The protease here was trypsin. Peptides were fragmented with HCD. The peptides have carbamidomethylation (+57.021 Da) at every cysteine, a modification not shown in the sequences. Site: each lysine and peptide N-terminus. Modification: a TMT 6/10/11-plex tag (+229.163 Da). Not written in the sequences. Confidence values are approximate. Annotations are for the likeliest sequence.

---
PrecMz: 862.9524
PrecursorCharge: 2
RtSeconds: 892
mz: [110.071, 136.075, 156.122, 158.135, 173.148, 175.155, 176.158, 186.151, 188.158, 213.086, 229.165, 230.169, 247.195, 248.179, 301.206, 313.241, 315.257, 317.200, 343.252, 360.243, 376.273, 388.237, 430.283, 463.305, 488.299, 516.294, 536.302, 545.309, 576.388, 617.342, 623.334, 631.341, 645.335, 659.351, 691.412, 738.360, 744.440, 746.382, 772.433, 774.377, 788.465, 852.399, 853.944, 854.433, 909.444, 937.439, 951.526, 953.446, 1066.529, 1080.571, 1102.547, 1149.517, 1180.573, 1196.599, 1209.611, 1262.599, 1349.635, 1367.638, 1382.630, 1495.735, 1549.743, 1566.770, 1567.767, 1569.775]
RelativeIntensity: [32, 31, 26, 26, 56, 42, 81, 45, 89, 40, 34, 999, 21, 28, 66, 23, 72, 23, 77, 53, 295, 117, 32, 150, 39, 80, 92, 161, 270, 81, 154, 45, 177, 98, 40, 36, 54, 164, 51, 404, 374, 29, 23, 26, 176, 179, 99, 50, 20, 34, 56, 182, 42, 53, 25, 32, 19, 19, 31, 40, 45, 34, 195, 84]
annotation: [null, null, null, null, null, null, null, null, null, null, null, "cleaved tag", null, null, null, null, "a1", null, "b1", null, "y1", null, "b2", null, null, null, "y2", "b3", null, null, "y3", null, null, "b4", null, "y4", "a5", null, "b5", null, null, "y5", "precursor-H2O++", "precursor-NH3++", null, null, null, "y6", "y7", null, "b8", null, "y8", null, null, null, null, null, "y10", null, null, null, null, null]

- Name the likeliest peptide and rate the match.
  * LSDNLTNDSCK (prob. 90%)

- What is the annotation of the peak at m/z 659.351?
  m/z 659.351 is labelled b4, which refers to the first 4 residues (LSDN), charge 1+.